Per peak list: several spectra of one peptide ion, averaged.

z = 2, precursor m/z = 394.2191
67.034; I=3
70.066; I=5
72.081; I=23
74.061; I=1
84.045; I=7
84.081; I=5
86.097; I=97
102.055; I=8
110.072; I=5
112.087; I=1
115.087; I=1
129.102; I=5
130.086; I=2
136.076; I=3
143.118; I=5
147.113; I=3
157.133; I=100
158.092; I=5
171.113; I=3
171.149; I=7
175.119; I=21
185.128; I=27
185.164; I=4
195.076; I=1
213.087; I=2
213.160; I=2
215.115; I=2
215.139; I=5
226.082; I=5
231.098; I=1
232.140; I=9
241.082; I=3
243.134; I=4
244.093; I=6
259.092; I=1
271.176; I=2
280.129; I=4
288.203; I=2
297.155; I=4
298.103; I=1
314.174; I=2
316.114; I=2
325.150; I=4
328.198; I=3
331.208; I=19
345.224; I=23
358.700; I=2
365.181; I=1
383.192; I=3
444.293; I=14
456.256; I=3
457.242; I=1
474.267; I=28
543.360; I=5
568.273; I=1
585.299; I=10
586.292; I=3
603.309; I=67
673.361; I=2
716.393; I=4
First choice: ALEEGIR (confidence 0.99)
Mods: none; Chemical formula: C33H58N10O12; Calculated monoisotopic mass: 786.4236 Da; Intensity explained: 74%; Bond coverage: 6 of 6
Peaks accounted for: [(84.05, "imm(E-H2O)"), (86.10, "imm(L/I)"), (102.06, "imm(E)"), (112.09, "imm(R-NH3)"), (143.12, "int. GI-CO"), (157.13, "a2"), (158.09, "y1-NH3"), (171.11, "int. GI"), (175.12, "y1"), (185.13, "b2"), (215.14, "int. LE-CO"), (231.10, "int. EE-CO"), (241.08, "int. EE-H2O"), (243.13, "int. LE"), (259.09, "int. EE"), (271.18, "y2-NH3"), (288.20, "y2"), (298.10, "int. EEG-H2O"), (314.17, "b3"), (316.11, "int. EEG"), (328.20, "y3-NH3"), (345.22, "y3"), (358.70, "y6++"), (456.26, "y4-H2O"), (457.24, "y4-NH3"), (474.27, "y4"), (585.30, "y5-H2O"), (603.31, "y5"), (716.39, "y6")]

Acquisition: This sample is of Escherichia coli origin. Peptide fragmentation: HCD.